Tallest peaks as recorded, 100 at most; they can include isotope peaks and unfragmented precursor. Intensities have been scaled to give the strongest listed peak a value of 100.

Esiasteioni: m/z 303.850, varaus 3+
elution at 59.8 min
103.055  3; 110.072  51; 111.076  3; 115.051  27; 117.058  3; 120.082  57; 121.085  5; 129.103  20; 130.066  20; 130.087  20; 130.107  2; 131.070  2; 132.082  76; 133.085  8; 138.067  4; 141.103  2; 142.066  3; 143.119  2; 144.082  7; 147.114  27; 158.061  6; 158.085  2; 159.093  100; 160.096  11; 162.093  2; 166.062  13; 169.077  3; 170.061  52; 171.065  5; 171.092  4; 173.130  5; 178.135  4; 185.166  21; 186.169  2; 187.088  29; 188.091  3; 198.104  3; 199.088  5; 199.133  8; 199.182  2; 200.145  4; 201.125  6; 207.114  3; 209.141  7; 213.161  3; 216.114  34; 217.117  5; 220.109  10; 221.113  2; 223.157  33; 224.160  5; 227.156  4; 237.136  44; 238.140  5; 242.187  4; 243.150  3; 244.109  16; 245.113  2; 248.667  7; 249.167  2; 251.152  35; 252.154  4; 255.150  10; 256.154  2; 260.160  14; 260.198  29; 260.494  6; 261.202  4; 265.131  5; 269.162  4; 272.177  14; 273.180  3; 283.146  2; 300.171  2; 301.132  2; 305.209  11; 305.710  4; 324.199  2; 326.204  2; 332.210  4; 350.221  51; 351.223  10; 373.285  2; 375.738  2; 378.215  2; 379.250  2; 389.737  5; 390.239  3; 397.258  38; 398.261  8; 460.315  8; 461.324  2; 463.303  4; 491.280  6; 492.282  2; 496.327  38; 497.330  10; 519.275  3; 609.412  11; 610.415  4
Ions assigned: Imm-H 110.072, Imm-H isotope 111.076, b2 115.051, y1-H2O 129.103, y1-NH3 130.087, y1-H2O isotope 130.107, y1 147.114, Imm-W 159.093, Imm-W isotope 160.096, y3^2 199.133, y2-H2O 242.187, y4^2 248.667, y4^2 isotope 249.167, y2 260.198, y2 isotope 261.202, b3 301.132, int(IVH) 350.221, int(IVH) isotope 351.223, y3-H2O 379.250, y6-NH3^2 389.737, y6-NH3^2 isotope 390.239, y3 397.258, y3 isotope 398.261, int(IVHI) 463.303, y4 496.327, y4 isotope 497.330, y5 609.412, y5 isotope 610.415
Sequences that fit: {"GGWIVHIK": "99%"}
Mods: none | Chemical formula: C44H68N12O9 | Theoretical neutral mass: 908.5232 Da | Explained intensity: 42% | Bond coverage: 6 of 7 | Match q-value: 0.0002 | From protein: Glycine cleavage system H protein (GCV3, Q5AKX1) | Protein positions: 140-147 | Observed mass: 908.528 Da

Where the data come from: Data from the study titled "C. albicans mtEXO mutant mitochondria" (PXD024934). The sample was prepared from Candida albicans. Sample conditions: material: isolated mitochondria; extract: FASP trypsin digest. The proteins were cleaved with trypsin. Acquisition: HCD on LTQ Orbitrap Elite.